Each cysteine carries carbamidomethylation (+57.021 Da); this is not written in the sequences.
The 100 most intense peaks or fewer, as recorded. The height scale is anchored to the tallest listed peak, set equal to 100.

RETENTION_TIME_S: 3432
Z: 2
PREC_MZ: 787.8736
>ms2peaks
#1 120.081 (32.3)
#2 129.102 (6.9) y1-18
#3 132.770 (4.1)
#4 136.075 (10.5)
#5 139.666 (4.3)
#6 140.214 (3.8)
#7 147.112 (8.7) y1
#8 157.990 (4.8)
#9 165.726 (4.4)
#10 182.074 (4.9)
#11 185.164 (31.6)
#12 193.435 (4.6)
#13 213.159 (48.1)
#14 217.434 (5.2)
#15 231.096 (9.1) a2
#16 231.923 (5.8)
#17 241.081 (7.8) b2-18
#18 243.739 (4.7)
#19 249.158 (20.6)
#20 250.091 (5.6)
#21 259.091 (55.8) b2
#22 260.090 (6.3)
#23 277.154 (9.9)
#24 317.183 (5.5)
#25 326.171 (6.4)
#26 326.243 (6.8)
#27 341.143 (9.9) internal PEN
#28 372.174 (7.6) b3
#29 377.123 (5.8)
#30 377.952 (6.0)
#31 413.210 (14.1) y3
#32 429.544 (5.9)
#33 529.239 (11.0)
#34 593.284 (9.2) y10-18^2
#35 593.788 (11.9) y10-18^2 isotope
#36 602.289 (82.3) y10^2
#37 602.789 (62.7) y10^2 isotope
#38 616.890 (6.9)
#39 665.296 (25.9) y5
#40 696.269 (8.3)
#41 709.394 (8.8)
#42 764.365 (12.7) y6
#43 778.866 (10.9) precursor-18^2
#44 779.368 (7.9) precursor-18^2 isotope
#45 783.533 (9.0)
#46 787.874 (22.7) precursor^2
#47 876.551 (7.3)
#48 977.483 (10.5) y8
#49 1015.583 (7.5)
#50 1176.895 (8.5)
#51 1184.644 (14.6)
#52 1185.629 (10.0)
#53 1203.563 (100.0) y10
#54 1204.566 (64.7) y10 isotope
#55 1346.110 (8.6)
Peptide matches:
  EEIPENVVHDHEK: secure
Bond coverage: 7 of 12
Source protein: Carbohydrate sulfotransferase 10 (CHST10, O43529)
Location: 149-161
Organism: Homo sapiens

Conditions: The sample material stems from Homo sapiens. Fragmentation was done with HCD.